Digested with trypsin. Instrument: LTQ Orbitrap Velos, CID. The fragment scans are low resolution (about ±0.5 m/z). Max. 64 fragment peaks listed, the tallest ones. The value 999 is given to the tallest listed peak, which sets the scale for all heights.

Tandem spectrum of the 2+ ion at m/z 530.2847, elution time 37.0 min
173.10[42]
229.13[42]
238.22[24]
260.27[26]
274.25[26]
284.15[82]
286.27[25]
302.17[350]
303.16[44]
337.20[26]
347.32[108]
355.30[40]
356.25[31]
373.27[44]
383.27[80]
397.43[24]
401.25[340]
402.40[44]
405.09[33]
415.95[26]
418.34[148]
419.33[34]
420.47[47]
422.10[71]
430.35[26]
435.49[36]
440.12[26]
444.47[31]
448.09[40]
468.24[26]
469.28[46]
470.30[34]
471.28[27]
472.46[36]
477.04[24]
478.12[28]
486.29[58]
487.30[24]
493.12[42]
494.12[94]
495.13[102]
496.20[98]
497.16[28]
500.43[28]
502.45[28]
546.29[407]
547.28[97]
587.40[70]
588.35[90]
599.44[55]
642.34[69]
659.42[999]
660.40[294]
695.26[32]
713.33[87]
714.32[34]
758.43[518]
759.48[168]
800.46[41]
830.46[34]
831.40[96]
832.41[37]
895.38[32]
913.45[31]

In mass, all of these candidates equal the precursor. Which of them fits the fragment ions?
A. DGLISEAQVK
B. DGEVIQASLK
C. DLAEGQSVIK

B

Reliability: 0.99
Interpreted peaks:
ion	m/z
y2	260.27
y3	347.32
y4	418.34
y5	546.29
y6	659.42
y7	758.43
b2	173.10
b3	302.17
b4	401.25
b6	642.34
b7	713.33
b8	800.46
b9	913.45
b3-H2O	284.15
b4-H2O	383.27
a4	373.27
a5	486.29
b4 isotope	402.40
y4 isotope	419.33
y5 isotope	547.28
y6 isotope	660.40
b7 isotope	714.32
y7 isotope	759.48